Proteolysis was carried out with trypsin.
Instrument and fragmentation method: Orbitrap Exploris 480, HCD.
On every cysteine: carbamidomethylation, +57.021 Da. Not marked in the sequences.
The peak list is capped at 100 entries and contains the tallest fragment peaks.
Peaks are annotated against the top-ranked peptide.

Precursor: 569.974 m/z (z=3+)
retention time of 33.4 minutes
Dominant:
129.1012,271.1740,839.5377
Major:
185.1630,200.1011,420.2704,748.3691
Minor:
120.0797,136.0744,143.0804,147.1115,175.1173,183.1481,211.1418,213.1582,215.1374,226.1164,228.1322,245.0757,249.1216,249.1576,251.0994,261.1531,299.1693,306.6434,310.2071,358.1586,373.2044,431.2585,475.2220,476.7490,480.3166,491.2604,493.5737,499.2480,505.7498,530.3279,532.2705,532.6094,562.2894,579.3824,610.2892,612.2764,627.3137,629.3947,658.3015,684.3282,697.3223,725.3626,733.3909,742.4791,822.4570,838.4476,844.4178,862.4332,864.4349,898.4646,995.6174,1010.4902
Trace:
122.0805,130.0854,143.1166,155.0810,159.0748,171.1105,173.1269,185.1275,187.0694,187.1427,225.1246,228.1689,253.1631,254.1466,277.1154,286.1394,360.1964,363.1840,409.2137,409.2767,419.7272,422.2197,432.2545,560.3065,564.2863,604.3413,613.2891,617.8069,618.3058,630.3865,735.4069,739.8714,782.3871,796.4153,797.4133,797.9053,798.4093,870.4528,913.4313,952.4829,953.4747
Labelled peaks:
175.1173: y1 +R
360.1964: y3 +NA
475.2220: y4 +D
612.2764: y5 +H
306.6434: y5^2+
725.3626: y6 +L
363.1840: y6^2+
838.4476: y7 +I
419.7272: y7^2+
953.4747: y8 +D
1010.4902: y9 +G
505.7498: y9^2+
562.2894: y10^2+ +I
684.3282: y12^2+ +DE
748.3691: y13^2+ +K
499.2480: y13^3+
797.9053: y14^2+ +V
532.2705: y14^3+
213.1582: b2 +IV
870.4528: b8
617.8069: y11-18^2+
618.3058: y11-17^2+
185.1630: a2
564.2863: p-17^3+
532.6094: y14^3+ isotope
798.4093: y14^2+ isotope
Best candidate: IVKDEIGDILHDNAR
Assignment confidence: 99%
Other candidates: none close
Modified residues: none; Chemical formula: C73H122N22O25; Calculated mass: 1706.8951 Da; Matched intensity: 23%; Cleavages seen: 12 of 14; Measured neutral mass: 1706.900 Da; Residues the ladder does not order: D4-E5, N13-A14
Looks chimeric with: AAGVPLVVAVNK (2+, m/z 569.35): b2 143.0804, y1 147.1115, b3 200.1011, y2 261.1531, b4 299.1693, y4 431.2585, y5 530.3279, y6 629.3947, y7 742.4791, y10 995.6174